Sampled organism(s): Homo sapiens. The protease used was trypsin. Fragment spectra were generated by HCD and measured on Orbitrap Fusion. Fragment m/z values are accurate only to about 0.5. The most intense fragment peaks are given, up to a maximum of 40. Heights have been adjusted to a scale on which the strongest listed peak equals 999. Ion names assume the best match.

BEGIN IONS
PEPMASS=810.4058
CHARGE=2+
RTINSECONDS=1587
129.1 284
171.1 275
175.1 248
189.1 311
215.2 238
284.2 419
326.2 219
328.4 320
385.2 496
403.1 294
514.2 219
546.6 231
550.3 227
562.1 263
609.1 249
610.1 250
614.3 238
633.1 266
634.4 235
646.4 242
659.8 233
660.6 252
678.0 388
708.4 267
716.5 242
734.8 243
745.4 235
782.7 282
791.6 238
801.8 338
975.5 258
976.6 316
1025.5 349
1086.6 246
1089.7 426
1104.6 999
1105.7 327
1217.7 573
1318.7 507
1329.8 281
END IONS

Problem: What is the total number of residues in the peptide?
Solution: Its length is 15 residues.

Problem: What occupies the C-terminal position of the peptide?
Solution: The residue is lysine (K).

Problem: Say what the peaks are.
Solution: y10 = 1104.6 | y11 = 1217.7 | y12 = 1318.7 | b4-H2O = 385.2 | b3-H2O = 284.2 | prec-H2O(2+) = 801.8 | y10 13C = 1105.7 | b2 = 189.1 | b4 = 403.1 | y1-H2O = 129.1 | b12 = 1329.8 | b2-H2O = 171.1 | y9 = 975.5 | y10-H2O = 1086.6 | y13(2+) = 716.5 | y12(2+) = 659.8

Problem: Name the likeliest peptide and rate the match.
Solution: TSLTIENANRNDSGK (confidence 99%)

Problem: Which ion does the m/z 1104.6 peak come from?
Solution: The peak at m/z 1104.6 is assigned to y10, which represents the last 10 residues (ENANRNDSGK), charge 1+.

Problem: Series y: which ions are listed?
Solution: y9, y10, y11, y12 and y13.